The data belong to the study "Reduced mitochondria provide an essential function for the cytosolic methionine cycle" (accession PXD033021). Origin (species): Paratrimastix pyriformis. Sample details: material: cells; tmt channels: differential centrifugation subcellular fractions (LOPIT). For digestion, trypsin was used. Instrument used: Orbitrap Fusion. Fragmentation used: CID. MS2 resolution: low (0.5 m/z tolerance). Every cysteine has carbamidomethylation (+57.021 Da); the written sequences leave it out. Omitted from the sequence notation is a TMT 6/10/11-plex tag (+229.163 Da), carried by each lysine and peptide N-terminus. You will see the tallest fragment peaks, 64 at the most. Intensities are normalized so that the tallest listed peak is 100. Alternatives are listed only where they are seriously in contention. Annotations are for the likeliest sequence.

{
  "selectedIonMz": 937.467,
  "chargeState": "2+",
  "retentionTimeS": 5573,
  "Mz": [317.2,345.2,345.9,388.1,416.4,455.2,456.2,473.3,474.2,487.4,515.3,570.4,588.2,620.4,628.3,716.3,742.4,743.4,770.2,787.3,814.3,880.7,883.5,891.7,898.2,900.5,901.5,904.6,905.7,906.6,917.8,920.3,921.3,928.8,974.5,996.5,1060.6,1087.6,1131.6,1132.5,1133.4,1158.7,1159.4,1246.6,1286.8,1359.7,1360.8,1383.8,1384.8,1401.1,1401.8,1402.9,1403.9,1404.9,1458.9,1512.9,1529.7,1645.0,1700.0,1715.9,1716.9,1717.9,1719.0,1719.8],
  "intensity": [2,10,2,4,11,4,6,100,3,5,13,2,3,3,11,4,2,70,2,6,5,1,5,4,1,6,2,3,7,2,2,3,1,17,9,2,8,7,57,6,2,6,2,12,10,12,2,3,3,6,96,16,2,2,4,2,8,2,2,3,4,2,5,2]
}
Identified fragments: 473.3 (y4) | 588.2 (y5 +D) | 716.3 (y6 +Q) | 787.3 (y7 +A) | 900.5 (y8 +L) | 1060.6 (y9 +C) | 1131.6 (y10 +A) | 1246.6 (y11 +D) | 1359.7 (y12 +L) | 1458.9 (y13 +V) | 1529.7 (y14 +A) | 345.2 (b1 +D) | 416.4 (b2 +A) | 515.3 (b3 +V) | 628.3 (b4 +L) | 743.4 (b5 +D) | 814.3 (b6 +A) | 974.5 (b7 +C) | 1087.6 (b8 +L) | 1158.7 (b9 +A) | 1286.8 (b10 +Q) | 1401.8 (b11 +D) | 455.2 (y4-H2O) | 456.2 (y4-NH3) | 570.4 (y5-H2O) | 883.5 (y8-NH3) | 1383.8 (b11-H2O) | 1384.8 (b11-NH3) | 317.2 (a1) | 388.1 (a2) | 487.4 (a3) | 928.8 (p-H2O++) | 474.2 (y4 isotope) | 901.5 (y8 isotope) | 1132.5 (y10 isotope) | 1360.8 (y12 isotope) | 1402.9 (b11 isotope)
Peptide call: DAVLDACLAQDPNSR 99%
Elemental formula: C74[13C]4H129N22[15N]O28S
Calculated mass: 1872.9203 Da
Share of listed intensity explained: 89%
Bonds covered: 11 of 14
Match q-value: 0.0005
Protein match: S-adenosylmethionine synthase (PAPYR_3833, A0ABQ8UNS9)
Position in protein: 30-44
Precursor neutral mass: 1872.919 Da
Cleavage: one end was not made by the enzyme